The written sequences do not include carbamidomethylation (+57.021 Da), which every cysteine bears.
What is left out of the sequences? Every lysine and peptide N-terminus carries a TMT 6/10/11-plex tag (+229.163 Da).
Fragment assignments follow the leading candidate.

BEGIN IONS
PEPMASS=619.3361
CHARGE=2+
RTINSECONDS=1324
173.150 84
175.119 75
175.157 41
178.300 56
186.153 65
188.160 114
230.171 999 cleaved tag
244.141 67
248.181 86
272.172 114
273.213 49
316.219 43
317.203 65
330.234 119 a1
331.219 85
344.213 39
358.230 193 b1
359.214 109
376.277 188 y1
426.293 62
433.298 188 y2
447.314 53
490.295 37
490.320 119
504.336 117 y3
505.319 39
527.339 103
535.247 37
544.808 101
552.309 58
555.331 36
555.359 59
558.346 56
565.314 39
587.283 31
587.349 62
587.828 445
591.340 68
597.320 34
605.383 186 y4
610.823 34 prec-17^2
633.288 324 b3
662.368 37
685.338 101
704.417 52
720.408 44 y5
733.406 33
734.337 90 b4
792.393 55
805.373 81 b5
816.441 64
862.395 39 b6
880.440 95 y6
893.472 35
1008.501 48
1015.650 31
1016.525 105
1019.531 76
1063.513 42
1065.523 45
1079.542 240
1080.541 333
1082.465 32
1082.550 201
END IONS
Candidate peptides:
* QCDTAGK, probability 0.99
PTMs: only the fixed ones
Formula: C45[13C]8H90N12[15N]2O17S
Theoretical neutral mass: 1236.6538 Da
Bonds covered: 6 of 6
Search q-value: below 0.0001
Protein: Tether containing UBX domain for GLUT4 (Aspscr1, Q8VBT9)
Protein's organism: Mus musculus
Order not fixed by the main ion series: none

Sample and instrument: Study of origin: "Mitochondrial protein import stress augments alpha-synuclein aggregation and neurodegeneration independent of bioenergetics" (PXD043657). Species of origin: Mus musculus. Sample conditions: material: spinal cord, Triton X-100 insoluble fraction; extract: 0.5% Triton X-100 insoluble fraction. Digest: trypsin. Spectra from Orbitrap Fusion Lumos.